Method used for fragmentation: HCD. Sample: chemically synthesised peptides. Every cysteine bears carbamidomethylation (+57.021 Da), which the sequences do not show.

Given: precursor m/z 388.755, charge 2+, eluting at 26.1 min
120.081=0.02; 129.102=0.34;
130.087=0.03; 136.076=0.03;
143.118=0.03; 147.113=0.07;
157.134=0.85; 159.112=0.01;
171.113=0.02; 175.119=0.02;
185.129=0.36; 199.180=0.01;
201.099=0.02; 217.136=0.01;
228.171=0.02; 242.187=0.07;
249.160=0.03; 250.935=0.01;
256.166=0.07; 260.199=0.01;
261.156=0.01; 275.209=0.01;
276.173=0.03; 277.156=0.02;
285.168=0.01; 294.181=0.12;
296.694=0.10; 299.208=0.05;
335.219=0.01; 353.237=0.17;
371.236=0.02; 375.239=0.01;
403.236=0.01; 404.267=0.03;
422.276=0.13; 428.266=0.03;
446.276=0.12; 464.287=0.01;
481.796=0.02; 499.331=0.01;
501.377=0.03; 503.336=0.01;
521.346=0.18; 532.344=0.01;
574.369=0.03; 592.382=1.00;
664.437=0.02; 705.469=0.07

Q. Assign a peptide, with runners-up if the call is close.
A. ALAVKFK (prob. 99%)

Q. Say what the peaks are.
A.
  592.382 y5
  157.134 a2
  185.129 b2
  129.102 y1-H2O
  521.346 y4
  353.237 y6^2+
  422.276 y3
  294.181 y2
  446.276 internal-AVKF
  296.694 y5^2+
  147.113 y1
  256.166 b3
  705.469 y6
  299.208 internal-AVK
  130.087 y1-NH3
  276.173 y2-H2O
  404.267 y3-H2O
  143.118 internal-AV-CO
  228.171 a3
  120.081 immonium F
  171.113 internal-AV
  277.156 y2-NH3
  375.239 internal-VKF
  503.336 y4-H2O

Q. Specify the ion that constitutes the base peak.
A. That peak, m/z 592.382, is y5: the last 5 residues (AVKFK), charge 1+.